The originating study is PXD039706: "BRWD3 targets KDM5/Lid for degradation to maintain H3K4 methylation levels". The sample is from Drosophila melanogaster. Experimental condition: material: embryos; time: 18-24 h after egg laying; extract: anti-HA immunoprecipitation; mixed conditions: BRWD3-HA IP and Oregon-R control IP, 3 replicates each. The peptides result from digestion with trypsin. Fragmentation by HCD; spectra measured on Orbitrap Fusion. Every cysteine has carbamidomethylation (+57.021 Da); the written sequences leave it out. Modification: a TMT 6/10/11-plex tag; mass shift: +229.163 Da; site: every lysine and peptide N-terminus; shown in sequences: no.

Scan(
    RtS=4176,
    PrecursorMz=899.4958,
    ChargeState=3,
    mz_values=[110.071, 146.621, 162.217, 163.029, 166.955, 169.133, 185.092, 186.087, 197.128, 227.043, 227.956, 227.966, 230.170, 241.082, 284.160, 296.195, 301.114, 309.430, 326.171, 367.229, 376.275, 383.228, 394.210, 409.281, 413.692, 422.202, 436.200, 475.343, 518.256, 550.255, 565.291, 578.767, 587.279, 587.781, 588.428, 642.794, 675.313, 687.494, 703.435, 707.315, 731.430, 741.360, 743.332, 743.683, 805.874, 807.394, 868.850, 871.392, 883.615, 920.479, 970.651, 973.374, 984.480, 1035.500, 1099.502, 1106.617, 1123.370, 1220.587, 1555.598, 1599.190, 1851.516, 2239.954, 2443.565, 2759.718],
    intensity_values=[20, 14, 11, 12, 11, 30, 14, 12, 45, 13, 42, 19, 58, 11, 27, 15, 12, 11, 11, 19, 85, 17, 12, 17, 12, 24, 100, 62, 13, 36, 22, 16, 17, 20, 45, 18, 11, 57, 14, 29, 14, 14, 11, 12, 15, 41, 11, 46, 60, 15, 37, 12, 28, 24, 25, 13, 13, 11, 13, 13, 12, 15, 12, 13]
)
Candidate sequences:
#1 HM[+15.9949]DGGQIDGQEITVSPVVLVK | high, 99%
Calculated mass: 2695.4620 Da
Bond coverage: 14 of 20
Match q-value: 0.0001
Species: Drosophila melanogaster
Precursor neutral mass: 2695.466 Da
Peak annotations:
110.07  H immonium
169.13  PV-CO internal
185.09  SP internal
186.09  GQ internal
197.13  PV internal
230.17  tag ion
284.16  VSP internal
296.20  PVV internal
301.11  DGQ internal
367.23  b1+
376.28  y1+
383.23  VSPV internal
409.28  PVVL internal
436.20  b6++
475.34  y2+
550.26  b8++
565.29  b3-CH4SO+
578.77  b9++
588.43  y3+
642.79  b10++
687.49  y4+
707.32  b11++
743.33  b5+
805.87  b13-NH3++
807.39  b6-CH4SO+
871.39  b6+
883.62  y6+
920.48  b7-CH4SO+
970.65  y7+
984.48  b7+
1035.50  b8-CH4SO+
1099.50  b8+
1220.59  b10-CH4SO+